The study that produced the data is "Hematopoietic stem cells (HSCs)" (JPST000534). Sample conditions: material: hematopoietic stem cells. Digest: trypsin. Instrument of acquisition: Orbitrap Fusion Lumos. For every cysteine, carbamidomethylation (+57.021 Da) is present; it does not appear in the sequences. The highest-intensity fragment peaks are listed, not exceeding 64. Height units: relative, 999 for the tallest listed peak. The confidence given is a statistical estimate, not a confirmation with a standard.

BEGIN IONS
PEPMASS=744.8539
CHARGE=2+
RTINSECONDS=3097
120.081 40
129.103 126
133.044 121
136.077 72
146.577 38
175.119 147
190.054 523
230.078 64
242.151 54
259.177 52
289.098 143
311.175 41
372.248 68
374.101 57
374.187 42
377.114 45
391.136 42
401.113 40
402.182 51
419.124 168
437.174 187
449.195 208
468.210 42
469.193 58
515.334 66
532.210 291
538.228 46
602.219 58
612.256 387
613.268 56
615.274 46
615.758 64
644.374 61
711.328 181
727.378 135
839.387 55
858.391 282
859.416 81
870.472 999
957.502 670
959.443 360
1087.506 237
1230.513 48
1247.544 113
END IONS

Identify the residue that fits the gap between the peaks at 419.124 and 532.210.
Observed difference: 113.086. Matching residue: leucine or isoleucine (L/I). Residue mass: 113.084.

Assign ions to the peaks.
ion	m/z
y7	870.472
y8	957.502
b1	190.054
b4	532.210
b3	419.124
y1	175.119
y4	515.334
int DN	230.078
y5	644.374
b5-NH3	602.219
int QL	242.151
b4-CH4SO	468.210
b3-H2O	401.113

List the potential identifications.
[Acetyl]-M[Oxidation]DNLSPEEVQLR [99%]

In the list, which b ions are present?
b1, b3 and b4.

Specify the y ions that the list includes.
y1, y4, y5, y7 and y8.

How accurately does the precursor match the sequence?
m/z calculated: 744.8536. Resulting error: +0.4 ppm.